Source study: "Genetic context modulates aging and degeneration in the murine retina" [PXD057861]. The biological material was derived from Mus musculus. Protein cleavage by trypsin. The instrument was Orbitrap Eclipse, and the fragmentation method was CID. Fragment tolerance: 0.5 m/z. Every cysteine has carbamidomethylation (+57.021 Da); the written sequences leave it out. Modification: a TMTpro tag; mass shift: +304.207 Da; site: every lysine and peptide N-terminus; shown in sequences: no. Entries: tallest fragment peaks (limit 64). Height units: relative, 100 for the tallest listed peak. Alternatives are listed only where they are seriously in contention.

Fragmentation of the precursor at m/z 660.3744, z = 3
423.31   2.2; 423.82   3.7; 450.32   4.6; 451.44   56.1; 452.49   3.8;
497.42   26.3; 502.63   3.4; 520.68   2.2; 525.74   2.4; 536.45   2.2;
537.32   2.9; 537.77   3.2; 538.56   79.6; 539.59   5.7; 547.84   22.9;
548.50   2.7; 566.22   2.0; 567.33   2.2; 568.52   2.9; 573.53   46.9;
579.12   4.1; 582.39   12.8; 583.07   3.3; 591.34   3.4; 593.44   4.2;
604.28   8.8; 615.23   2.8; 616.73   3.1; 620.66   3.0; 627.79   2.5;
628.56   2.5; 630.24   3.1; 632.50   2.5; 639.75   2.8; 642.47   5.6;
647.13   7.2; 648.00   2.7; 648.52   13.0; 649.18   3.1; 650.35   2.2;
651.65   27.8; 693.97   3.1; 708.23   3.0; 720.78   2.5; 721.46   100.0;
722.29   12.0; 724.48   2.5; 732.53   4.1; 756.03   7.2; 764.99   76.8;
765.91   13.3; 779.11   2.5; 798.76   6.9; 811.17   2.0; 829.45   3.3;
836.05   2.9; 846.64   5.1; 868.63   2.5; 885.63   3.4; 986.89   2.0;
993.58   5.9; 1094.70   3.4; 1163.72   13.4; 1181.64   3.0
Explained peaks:
451.44	y1 +K
538.56	y2 +S
651.65	y3 +I
798.76	y4 +F
885.63	y5 +S
986.89	y6 +T
604.28	b3 +ADI
732.53	b4 +Q
846.64	b5 +N
993.58	b6 +F
497.42	b6^2+
1094.70	b7 +T
547.84	b7^2+
1181.64	b8 +S
721.46	b10^2+ +FI
764.99	b11^2+ +S
1163.72	b8-H2O
582.39	b8-H2O^2+
452.49	y1 isotope
539.59	y2 isotope
Proposed peptide: ADIQNFTSFISK (confident, 99%)
Formula: C78[13C]14H145N17[15N]4O26
Calculated monoisotopic mass: 1978.1021 Da
Share of listed intensity explained: 69%
Bond coverage: 9 of 11
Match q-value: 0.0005
Organism: Mus musculus
Observed mass: 1978.101 Da
Stretches of unproven order: A1-I3